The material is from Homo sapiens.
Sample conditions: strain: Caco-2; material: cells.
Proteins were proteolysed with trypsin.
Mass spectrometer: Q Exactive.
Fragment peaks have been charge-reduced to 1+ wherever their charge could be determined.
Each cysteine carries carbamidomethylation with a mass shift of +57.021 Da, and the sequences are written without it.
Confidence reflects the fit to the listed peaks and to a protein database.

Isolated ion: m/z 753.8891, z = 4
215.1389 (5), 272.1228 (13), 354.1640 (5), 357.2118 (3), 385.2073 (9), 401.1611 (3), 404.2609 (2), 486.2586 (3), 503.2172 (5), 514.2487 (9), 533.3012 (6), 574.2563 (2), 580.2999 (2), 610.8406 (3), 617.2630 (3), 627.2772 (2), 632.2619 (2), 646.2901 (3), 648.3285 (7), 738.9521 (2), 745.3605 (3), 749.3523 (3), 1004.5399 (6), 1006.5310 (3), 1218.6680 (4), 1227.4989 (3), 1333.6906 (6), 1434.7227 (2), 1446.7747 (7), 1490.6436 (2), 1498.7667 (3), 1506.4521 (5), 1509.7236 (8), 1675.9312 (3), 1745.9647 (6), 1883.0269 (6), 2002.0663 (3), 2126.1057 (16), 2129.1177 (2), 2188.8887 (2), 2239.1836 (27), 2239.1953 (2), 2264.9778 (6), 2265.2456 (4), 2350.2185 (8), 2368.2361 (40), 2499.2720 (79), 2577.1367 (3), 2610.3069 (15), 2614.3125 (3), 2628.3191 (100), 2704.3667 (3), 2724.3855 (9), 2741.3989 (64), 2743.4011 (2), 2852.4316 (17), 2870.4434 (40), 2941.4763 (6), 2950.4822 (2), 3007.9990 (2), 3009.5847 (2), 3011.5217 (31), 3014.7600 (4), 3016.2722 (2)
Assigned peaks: 404.2609 [y3 +TRK] | 533.3012 [y4 +E] | 648.3285 [y5 +D] | 1004.5399 [y8 +KEV] | 1218.6680 [y10 +TL] | 1333.6906 [y11 +D] | 1446.7747 [y12 +I] | 1745.9647 [y15 +SLV] | 1883.0269 [y16 +H] | 1006.5310 [y17++ +E] | 2126.1057 [y18 +N] | 2239.1953 [y19 +L] | 2368.2361 [y20 +E] | 2499.2720 [y21 +M] | 2628.3191 [y22 +E] | 2741.3989 [y23 +L] | 2870.4434 [y24 +E] | 2941.4763 [y25 +A] | 272.1228 [b3 +AAE] | 385.2073 [b4 +L] | 514.2487 [b5 +E] | 2350.2185 [y20-H2O] | 2610.3069 [y22-H2O] | 2724.3855 [y23-NH3] | 2852.4316 [y24-H2O] | 627.2772 [b6-H2O] | 357.2118 [a4] | 486.2586 [a5] | 215.1389 [internal-TL] | 503.2172 [internal-ELEM]
Proposed sequence: AAELEMELNEHSLVIDTLKEVDETRK
Posterior probability: 0.99
Mods: none; Formula: C128H214N34O47S; Monoisotopic mass: 3011.5121 Da; Mass error: +5.0 ppm; Share of listed intensity explained: 76%; Backbone bonds with an ion: 18 of 25; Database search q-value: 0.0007; Organism: Homo sapiens; Residues whose order the peaks leave open: S12-V14, T17-L18, K19-V21, T24-K26